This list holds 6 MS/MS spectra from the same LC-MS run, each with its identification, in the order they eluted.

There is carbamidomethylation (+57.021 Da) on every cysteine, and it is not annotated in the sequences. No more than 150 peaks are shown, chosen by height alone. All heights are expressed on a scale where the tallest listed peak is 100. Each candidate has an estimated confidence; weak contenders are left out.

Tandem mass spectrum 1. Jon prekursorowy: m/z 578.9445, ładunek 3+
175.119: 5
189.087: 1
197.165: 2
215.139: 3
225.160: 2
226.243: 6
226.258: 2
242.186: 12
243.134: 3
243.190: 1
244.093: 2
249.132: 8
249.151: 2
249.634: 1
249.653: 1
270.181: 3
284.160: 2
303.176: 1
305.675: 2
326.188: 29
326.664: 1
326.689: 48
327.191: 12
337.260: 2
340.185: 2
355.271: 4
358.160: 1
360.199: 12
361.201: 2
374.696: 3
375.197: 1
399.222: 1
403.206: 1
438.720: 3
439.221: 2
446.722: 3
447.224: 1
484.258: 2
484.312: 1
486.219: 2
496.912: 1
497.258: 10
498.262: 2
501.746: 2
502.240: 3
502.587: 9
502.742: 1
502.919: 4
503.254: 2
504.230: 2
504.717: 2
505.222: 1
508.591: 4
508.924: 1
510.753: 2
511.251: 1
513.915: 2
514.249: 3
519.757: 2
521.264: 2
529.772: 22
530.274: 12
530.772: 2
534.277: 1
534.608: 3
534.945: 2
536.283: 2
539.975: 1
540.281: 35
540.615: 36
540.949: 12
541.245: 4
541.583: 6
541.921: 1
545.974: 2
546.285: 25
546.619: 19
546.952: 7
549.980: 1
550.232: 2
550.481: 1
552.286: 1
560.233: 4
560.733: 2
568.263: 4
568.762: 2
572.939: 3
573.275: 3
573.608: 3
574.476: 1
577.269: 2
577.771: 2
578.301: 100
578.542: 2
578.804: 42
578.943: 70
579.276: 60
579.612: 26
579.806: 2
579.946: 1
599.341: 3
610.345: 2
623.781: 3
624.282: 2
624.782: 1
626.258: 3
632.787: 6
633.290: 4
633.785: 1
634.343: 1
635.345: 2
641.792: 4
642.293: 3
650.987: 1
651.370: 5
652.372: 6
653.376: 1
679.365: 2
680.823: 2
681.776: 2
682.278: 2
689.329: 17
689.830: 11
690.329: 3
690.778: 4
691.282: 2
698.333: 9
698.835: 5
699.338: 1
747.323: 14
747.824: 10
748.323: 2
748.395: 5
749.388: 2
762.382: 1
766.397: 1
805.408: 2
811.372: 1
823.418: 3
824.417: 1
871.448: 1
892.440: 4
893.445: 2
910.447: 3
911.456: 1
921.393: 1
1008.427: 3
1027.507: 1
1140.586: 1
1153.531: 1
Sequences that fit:
  LKLEDQSGSS[Phospho]IHGQR | good
  LKLEDQSGS[Phospho]SIHGQR | speculative
The doubt is over which residue is modified.
Theoretical neutral mass: 1733.8098 Da
Precursor error: +1.1 ppm
Explained intensity: 41%
Bonds covered: 13 of 14
Precursor neutral mass: 1733.812 Da
Peak assignments (first sequence): 175.119 is y1+; 225.160 is b2-NH3+; 242.186 is b2+; 243.190 is b2+ isotope; 249.132 is y4++; 249.634 is y4++ isotope; 303.176 is y2+; 305.675 is y5++; 337.260 is b3-H2O+; 340.185 is y6-H3PO4++; 355.271 is b3+; 358.160 is internal-LED; 360.199 is y3+; 361.201 is y3+ isotope; 484.312 is b4+; 486.219 is internal-LEDQ; 497.258 is y4+; 498.262 is y4+ isotope; 504.717 is y9++; 505.222 is y9++ isotope; 519.757 is y10-H3PO4++; 546.285 is parent-H3PO4+++; 546.619 is parent-H3PO4+++ isotope; 546.952 is parent-H3PO4+++ 2nd isotope; 560.233 is y10-NH3++; 560.733 is y10-NH3++ isotope; 572.939 is parent-H2O+++; 573.275 is parent-H2O+++ isotope; 573.608 is parent-H2O+++ 2nd isotope; 577.269 is y11-H3PO4++; 577.771 is y11-H3PO4++ isotope; 578.943 is parent+++; 579.276 is parent+++ isotope; 579.612 is parent+++ 2nd isotope; 579.946 is parent+++ 3rd isotope; 599.341 is b5+; 610.345 is y5+; 626.258 is y11++; 641.792 is y12-H3PO4++; 642.293 is y12-H3PO4++ isotope; 679.365 is y6-H3PO4+; 681.776 is y12-H2O++; 682.278 is y12-H2O++ isotope; 690.778 is y12++; 691.282 is y12++ isotope; 698.333 is y13-H3PO4++; 698.835 is y13-H3PO4++ isotope; 699.338 is y13-H3PO4++ 2nd isotope; 747.323 is y13++; 747.824 is y13++ isotope; 748.323 is y13++ 2nd isotope; 762.382 is y14-H3PO4++; 766.397 is y7-H3PO4+; 811.372 is y14++; 823.418 is y8-H3PO4+; 824.417 is y8-H3PO4+ isotope; 871.448 is b8+; 910.447 is y9-H3PO4+; 911.456 is y9-H3PO4+ isotope; 921.393 is y8+; 1008.427 is y9+; 1027.507 is b10-H3PO4+; 1140.586 is b11-H3PO4+; 1153.531 is y11-H3PO4+

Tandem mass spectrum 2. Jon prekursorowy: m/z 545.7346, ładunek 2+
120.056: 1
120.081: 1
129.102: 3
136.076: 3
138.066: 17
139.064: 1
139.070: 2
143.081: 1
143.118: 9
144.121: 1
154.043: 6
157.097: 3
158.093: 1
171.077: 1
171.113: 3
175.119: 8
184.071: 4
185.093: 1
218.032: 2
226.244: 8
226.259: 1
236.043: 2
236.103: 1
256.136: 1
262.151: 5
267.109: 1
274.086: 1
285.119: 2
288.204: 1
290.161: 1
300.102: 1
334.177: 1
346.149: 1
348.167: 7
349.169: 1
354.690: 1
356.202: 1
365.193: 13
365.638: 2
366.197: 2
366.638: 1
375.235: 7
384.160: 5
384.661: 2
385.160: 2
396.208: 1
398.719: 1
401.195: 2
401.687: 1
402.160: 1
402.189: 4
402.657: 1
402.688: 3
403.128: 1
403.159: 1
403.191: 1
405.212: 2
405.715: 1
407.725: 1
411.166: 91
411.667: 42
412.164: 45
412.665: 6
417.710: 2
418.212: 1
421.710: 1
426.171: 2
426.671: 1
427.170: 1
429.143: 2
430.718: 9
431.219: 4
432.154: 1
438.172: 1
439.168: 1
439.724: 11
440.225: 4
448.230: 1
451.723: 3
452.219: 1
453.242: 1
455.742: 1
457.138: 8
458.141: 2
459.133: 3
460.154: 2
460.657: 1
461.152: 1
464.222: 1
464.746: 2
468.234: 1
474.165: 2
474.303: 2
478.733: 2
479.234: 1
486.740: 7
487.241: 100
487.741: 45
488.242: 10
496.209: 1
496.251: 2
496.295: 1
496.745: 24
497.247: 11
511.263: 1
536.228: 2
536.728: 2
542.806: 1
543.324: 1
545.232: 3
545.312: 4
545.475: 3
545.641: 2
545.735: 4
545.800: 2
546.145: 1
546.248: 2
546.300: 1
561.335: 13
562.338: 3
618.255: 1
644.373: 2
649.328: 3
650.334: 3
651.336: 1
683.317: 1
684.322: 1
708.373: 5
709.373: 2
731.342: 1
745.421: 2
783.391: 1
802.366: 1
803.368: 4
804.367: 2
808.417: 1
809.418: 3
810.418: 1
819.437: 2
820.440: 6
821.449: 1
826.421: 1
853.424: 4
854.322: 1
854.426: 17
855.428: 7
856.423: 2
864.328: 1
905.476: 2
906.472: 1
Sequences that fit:
  GGS[Phospho]TM[Oxidation]SVLSR | firm
Theoretical neutral mass: 1089.4526 Da
Precursor error: +1.9 ppm
Explained intensity: 17%
Bonds covered: 7 of 9
Precursor neutral mass: 1089.455 Da
Peak assignments: 158.093 is y1-NH3+; 175.119 is y1+; 184.071 is b3-H3PO4+; 262.151 is y2+; 285.119 is b4-H3PO4+; 354.690 is y6++; 375.235 is y3+; 396.208 is y7-H2O++; 405.212 is y7++; 405.715 is y7++ isotope; 432.154 is b5-H3PO4+; 439.724 is y8-H3PO4++; 440.225 is y8-H3PO4++ isotope; 468.234 is y9-H3PO4++; 474.303 is y4+; 496.745 is parent-H3PO4++; 497.247 is parent-H3PO4++ isotope; 543.324 is y5-H2O+; 545.735 is parent++; 561.335 is y5+; 562.338 is y5+ isotope; 618.255 is b7-H3PO4+; 644.373 is y6-CH4SO+; 708.373 is y6+; 709.373 is y6+ isotope; 731.342 is b8-H3PO4+; 745.421 is y7-CH4SO+; 809.418 is y7+; 810.418 is y7+ isotope

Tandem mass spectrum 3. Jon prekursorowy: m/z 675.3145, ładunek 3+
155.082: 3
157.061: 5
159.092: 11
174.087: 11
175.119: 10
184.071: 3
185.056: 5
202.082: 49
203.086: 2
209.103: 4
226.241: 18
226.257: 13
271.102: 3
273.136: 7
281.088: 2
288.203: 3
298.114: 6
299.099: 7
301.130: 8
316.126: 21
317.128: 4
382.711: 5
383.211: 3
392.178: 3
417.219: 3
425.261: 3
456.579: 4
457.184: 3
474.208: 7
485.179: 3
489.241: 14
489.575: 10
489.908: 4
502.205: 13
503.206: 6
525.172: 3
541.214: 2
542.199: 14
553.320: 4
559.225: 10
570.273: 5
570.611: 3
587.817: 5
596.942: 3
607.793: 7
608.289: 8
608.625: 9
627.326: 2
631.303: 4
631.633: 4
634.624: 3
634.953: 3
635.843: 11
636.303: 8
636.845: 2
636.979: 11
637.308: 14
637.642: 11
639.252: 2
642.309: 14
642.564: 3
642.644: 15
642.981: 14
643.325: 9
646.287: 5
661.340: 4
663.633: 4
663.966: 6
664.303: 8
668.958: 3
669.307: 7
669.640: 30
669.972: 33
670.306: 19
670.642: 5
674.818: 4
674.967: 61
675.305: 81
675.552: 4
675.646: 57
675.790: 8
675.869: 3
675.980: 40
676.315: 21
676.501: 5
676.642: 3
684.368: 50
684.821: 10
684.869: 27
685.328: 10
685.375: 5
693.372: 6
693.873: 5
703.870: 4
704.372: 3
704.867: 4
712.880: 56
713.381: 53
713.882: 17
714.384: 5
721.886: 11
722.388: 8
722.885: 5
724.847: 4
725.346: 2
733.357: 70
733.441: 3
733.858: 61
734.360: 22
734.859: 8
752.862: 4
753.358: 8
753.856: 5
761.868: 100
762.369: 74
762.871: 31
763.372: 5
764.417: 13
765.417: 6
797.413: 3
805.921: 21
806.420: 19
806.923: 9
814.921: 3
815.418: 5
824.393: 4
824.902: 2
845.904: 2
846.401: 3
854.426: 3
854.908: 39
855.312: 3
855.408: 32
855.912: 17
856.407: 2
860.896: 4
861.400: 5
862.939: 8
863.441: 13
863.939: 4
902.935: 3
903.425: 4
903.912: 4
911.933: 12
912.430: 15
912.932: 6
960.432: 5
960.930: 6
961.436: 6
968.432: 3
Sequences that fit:
  NSNWGPPPSRS[Phospho]PNQHIR | good
  NSNWGPPPS[Phospho]RSPNQHIR | speculative
The doubt is over which residue is modified.
Theoretical neutral mass: 2022.9174 Da
Precursor error: +2.1 ppm
Explained intensity: 64%
Bonds covered: 10 of 16
Precursor neutral mass: 2022.922 Da
Peak assignments (first sequence): 155.082 is internal-GP; 159.092 is imm W; 174.087 is a2+; 175.119 is y1+; 184.071 is b2-H2O+; 185.056 is b2-NH3+; 202.082 is b2+; 203.086 is b2+ isotope; 273.136 is internal-NW-CO; 288.203 is y2+; 298.114 is b3-H2O+; 299.099 is b3-NH3+; 301.130 is internal-NW; 316.126 is b3+; 317.128 is b3+ isotope; 382.711 is y6++; 383.211 is y6++ isotope; 417.219 is y7-H3PO4++; 425.261 is y3+; 474.208 is a4+; 485.179 is b4-NH3+; 502.205 is b4+; 503.206 is b4+ isotope; 541.214 is b5-H2O+; 542.199 is b5-NH3+; 553.320 is y4+; 559.225 is b5+; 570.273 is y14+++; 570.611 is y14+++ isotope; 608.289 is y15+++; 608.625 is y15+++ isotope; 635.843 is y11-H3PO4++; 636.303 is y10++; 639.252 is b6-NH3+; 669.307 is parent-H2O+++; 669.640 is parent-NH3+++; 669.972 is parent-NH3+++ isotope; 670.306 is parent-NH3+++ 2nd isotope; 670.642 is parent-NH3+++ 3rd isotope; 684.368 is y12-H3PO4++; 684.869 is y12-H3PO4++ isotope; 685.375 is y12-H3PO4++ 2nd isotope; 712.880 is y13-H3PO4++; 713.381 is y13-H3PO4++ isotope; 713.882 is y13-H3PO4++ 2nd isotope; 714.384 is y13-H3PO4++ 3rd isotope; 724.847 is y12-NH3++; 725.346 is y12-NH3++ isotope; 733.357 is y12++; 733.858 is y12++ isotope; 734.360 is y12++ 2nd isotope; 734.859 is y12++ 3rd isotope; 752.862 is y13-H2O++; 753.358 is y13-NH3++; 753.856 is y13-NH3++ isotope; 761.868 is y13++; 762.369 is y13++ isotope; 762.871 is y13++ 2nd isotope; 763.372 is y13++ 3rd isotope; 764.417 is y6+; 765.417 is y6+ isotope; 805.921 is y14-H3PO4++; 806.420 is y14-H3PO4++ isotope; 806.923 is y14-H3PO4++ 2nd isotope; 845.904 is y14-H2O++; 846.401 is y14-NH3++; 854.908 is y14++; 855.408 is y14++ isotope; 855.912 is y14++ 2nd isotope; 856.407 is y14++ 3rd isotope; 862.939 is y15-H3PO4++; 863.441 is y15-H3PO4++ isotope; 863.939 is y15-H3PO4++ 2nd isotope; 911.933 is y15++; 912.430 is y15++ isotope; 912.932 is y15++ 2nd isotope

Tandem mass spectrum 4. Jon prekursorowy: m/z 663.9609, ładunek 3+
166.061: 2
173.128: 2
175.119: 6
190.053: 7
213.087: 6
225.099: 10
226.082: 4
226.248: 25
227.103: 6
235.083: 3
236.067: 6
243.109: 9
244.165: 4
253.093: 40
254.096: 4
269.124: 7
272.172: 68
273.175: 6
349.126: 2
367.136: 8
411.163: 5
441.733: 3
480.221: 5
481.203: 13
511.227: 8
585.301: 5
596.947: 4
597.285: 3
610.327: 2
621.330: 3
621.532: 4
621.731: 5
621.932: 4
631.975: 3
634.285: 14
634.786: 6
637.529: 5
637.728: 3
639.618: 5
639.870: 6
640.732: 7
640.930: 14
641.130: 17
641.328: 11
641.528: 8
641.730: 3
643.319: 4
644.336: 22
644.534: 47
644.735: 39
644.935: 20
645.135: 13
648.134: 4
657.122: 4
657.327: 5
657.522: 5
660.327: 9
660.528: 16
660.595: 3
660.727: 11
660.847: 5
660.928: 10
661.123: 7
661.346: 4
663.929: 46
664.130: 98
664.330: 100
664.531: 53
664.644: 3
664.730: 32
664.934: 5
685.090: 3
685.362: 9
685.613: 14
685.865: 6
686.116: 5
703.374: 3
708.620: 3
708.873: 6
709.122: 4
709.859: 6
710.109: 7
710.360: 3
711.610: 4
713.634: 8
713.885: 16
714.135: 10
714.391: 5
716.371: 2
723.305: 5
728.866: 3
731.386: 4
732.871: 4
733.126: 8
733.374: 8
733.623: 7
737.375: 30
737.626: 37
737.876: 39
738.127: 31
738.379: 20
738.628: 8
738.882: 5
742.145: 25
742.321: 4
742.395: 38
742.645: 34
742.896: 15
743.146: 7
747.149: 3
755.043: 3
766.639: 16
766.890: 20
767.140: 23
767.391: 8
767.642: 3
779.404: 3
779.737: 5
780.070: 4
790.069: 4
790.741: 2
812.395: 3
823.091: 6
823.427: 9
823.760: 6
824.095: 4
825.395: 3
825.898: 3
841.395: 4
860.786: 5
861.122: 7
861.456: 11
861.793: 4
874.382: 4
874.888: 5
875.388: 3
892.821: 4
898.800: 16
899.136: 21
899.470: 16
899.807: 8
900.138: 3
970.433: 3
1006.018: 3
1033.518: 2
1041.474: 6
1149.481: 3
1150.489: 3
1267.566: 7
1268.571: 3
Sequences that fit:
  NQPGNPDPEAEVM[Oxidation]ALS[Phospho]PK | good
Theoretical neutral mass: 1988.8551 Da
Precursor error: +2.9 ppm
Explained intensity: 7%
Bonds covered: 9 of 17
Precursor neutral mass: 1988.861 Da
Peak assignments: 225.099 is b2-H2O+; 226.082 is b2-NH3+; 243.109 is b2+; 244.165 is y2+; 411.163 is y3+; 511.227 is b5+; 585.301 is y11-H3PO4++; 634.285 is y11++; 634.786 is y11++ isotope; 723.305 is b7+; 742.321 is y6+; 825.395 is y16-H3PO4++; 825.898 is y16-H3PO4++ isotope; 841.395 is y7+; 874.382 is y16++; 874.888 is y16++ isotope; 875.388 is y16++ 2nd isotope; 970.433 is y8+; 1041.474 is y9+; 1149.481 is b11+; 1150.489 is b11+ isotope; 1267.566 is y11+; 1268.571 is y11+ isotope

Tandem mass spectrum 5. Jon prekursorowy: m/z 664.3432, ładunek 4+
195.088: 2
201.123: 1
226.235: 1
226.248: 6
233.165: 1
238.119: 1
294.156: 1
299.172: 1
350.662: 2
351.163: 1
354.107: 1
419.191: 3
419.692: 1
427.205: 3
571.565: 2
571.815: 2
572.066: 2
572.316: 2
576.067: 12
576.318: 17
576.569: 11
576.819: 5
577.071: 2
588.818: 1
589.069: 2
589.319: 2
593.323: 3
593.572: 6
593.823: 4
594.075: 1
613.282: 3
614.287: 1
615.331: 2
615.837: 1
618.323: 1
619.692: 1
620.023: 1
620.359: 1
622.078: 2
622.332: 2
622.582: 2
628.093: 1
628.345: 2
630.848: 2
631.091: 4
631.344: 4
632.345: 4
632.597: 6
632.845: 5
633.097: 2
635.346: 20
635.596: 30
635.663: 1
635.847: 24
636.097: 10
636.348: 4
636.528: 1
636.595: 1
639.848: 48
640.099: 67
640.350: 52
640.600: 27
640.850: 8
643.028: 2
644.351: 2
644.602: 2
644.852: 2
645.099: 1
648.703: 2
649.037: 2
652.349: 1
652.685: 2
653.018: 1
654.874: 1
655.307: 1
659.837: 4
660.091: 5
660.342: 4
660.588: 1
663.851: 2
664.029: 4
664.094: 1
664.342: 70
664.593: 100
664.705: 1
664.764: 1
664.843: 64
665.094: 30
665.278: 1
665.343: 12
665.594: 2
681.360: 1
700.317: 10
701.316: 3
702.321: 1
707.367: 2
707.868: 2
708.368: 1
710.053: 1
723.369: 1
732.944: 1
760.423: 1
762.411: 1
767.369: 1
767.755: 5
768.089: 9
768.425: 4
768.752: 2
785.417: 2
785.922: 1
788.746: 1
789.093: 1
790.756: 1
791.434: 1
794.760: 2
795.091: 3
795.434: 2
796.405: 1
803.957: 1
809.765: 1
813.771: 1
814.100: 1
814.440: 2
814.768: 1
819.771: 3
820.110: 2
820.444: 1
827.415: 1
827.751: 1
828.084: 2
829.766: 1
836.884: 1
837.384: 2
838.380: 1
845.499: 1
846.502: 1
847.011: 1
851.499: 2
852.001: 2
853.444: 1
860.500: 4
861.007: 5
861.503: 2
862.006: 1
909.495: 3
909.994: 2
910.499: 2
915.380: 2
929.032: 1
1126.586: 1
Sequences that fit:
  VSS[Phospho]PPRPQRPPIQALLHSWHDR | good
  VS[Phospho]SPPRPQRPPIQALLHSWHDR | speculative
The doubt is over which residue is modified.
Theoretical neutral mass: 2653.3391 Da
Precursor error: +1.7 ppm
Explained intensity: 69%
Bonds covered: 8 of 21
Precursor neutral mass: 2653.344 Da
Peak assignments (first sequence): 350.662 is y5++; 351.163 is y5++ isotope; 354.107 is b3+; 419.191 is y6++; 419.692 is y6++ isotope; 427.205 is y3+; 576.067 is y19++++; 576.318 is y19++++ isotope; 576.569 is y19++++ 2nd isotope; 576.819 is y19++++ 3rd isotope; 613.282 is y4+; 614.287 is y4+ isotope; 639.848 is parent-H3PO4++++; 640.099 is parent-H3PO4++++ isotope; 640.350 is parent-H3PO4++++ 2nd isotope; 640.600 is parent-H3PO4++++ 3rd isotope; 652.349 is b17+++; 652.685 is b17+++ isotope; 653.018 is b17+++ 2nd isotope; 659.837 is parent-H2O++++; 660.091 is parent-NH3++++; 660.342 is parent-NH3++++ isotope; 660.588 is parent-NH3++++ 2nd isotope; 664.342 is parent++++; 664.593 is parent++++ isotope; 664.843 is parent++++ 2nd isotope; 665.094 is parent++++ 3rd isotope; 681.360 is b18+++; 700.317 is y5+; 701.316 is y5+ isotope; 702.321 is y5+ 2nd isotope; 767.755 is y19+++; 768.089 is y19+++ isotope; 768.425 is y19+++ 2nd isotope; 785.417 is y13++; 785.922 is y13++ isotope; 796.405 is b14++; 803.957 is b15-H3PO4++; 827.415 is b21+++; 827.751 is b21+++ isotope; 828.084 is b21+++ 2nd isotope; 860.500 is b16-H3PO4++; 861.007 is b16-H3PO4++ isotope; 861.503 is b16-H3PO4++ 2nd isotope; 862.006 is b16-H3PO4++ 3rd isotope; 909.495 is b16++; 909.994 is b16++ isotope; 910.499 is b16++ 2nd isotope; 929.032 is b17-H3PO4++

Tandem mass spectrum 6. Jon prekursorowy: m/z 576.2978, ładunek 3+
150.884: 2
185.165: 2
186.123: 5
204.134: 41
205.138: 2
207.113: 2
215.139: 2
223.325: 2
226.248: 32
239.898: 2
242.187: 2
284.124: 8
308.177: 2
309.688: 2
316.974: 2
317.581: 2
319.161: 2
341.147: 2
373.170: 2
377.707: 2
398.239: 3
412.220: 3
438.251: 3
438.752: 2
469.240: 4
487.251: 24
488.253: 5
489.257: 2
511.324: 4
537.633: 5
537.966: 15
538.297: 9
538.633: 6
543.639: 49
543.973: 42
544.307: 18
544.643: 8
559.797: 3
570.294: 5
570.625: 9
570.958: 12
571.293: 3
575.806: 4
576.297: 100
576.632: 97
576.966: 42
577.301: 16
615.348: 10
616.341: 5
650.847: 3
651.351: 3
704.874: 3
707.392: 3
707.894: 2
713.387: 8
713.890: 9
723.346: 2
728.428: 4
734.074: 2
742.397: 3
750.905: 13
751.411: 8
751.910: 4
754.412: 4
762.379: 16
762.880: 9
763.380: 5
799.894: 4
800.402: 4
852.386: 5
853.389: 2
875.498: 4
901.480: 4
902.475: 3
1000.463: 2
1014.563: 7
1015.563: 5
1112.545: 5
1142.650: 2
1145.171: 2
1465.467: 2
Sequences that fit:
  KSLS[Phospho]INEFLKPADGK | firm
Theoretical neutral mass: 1725.8703 Da
Precursor error: +0.8 ppm
Explained intensity: 87%
Bonds covered: 10 of 14
Precursor neutral mass: 1725.872 Da
Peak assignments: 186.123 is y2-H2O+; 204.134 is y2+; 205.138 is y2+ isotope; 242.187 is internal-LK; 284.124 is internal-PAD; 308.177 is y6++; 319.161 is y3+; 341.147 is internal-PADG; 373.170 is y4-NH3+; 377.707 is b7-H3PO4++; 398.239 is b4-H3PO4+; 412.220 is internal-KPAD; 438.251 is y8++; 438.752 is y8++ isotope; 469.240 is y5-H2O+; 487.251 is y5+; 488.253 is y5+ isotope; 489.257 is y5+ 2nd isotope; 511.324 is b5-H3PO4+; 543.639 is parent-H3PO4+++; 543.973 is parent-H3PO4+++ isotope; 544.307 is parent-H3PO4+++ 2nd isotope; 544.643 is parent-H3PO4+++ 3rd isotope; 559.797 is y10++; 570.294 is parent-H2O+++; 570.625 is parent-NH3+++; 570.958 is parent-NH3+++ isotope; 571.293 is parent-NH3+++ 2nd isotope; 576.297 is parent+++; 576.632 is parent+++ isotope; 576.966 is parent+++ 2nd isotope; 577.301 is parent+++ 3rd isotope; 615.348 is y6+; 616.341 is y11++; 650.847 is y12-H3PO4++; 651.351 is y12-H3PO4++ isotope; 704.874 is b12++; 707.392 is y13-H3PO4++; 707.894 is y13-H3PO4++ isotope; 713.387 is b13-H3PO4++; 713.890 is b13-H3PO4++ isotope; 723.346 is b6+; 728.428 is y7+; 750.905 is y14-H3PO4++; 751.411 is y14-H3PO4++ isotope; 751.910 is y14-H3PO4++ 2nd isotope; 754.412 is b7-H3PO4+; 762.379 is b13++; 762.880 is b13++ isotope; 763.380 is b13++ 2nd isotope; 799.894 is y14++; 800.402 is y14++ isotope; 852.386 is b7+; 853.389 is b7+ isotope; 875.498 is y8+; 901.480 is b8-H3PO4+; 1014.563 is b9-H3PO4+; 1015.563 is b9-H3PO4+ isotope; 1112.545 is b9+; 1142.650 is b10-H3PO4+

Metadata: Sample organism: Arabidopsis thaliana. Sample conditions: strain: Col-0; genotype: wild type; material: shoot; treatment: abscisic acid (ABA); dose: 50 µM; time: 90 min; extract: phosphopeptide enrichment (HAMMOC). Protein cleavage by trypsin. Spectra were acquired by HCD fragmentation; the instrument was Q Exactive.